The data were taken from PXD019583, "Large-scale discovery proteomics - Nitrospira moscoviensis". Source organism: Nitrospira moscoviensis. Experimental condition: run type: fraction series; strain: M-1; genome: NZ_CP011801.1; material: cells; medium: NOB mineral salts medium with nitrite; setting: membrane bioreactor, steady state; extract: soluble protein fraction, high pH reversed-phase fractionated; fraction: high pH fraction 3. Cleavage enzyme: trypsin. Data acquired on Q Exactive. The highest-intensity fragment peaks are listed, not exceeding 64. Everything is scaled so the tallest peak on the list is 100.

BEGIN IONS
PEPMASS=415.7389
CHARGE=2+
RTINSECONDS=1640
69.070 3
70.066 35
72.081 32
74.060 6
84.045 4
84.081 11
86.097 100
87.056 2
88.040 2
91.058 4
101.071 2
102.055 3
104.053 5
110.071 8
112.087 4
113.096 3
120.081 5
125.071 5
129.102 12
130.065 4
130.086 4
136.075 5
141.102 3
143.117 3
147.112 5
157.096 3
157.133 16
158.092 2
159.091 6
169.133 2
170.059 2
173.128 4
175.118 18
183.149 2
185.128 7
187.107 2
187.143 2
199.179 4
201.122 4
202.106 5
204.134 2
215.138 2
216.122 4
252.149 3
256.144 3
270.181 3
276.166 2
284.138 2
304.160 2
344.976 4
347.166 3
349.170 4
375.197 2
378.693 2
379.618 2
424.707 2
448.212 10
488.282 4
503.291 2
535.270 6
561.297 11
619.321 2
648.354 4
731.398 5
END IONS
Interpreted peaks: y1 175.118, y3 347.166, y4 448.212, y5 561.297, y7 731.398, b2 157.096, b3 270.181, y1-NH3 158.092, a2 129.102, LT-CO internal 187.143, LT internal 215.138, imm(V) 72.081, imm(T) 74.060, imm(L/I) 86.097, imm(D) 88.040, imm(R-NH3) 112.087
Candidates:
#1 VGILTGDR [confident, 99%]
Modifications: none
Calculated mass: 829.4658 Da
Precursor error: -3.0 ppm
Intensity explained: 50%
Cleavages seen: 6 of 7
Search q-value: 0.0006
Protein match: Putative Helicase (N-terminal) (NITMOv2_2416, A0A0K2GCZ4)
Neutral mass: 829.463 Da
Order not shown by the fragments: G6-D7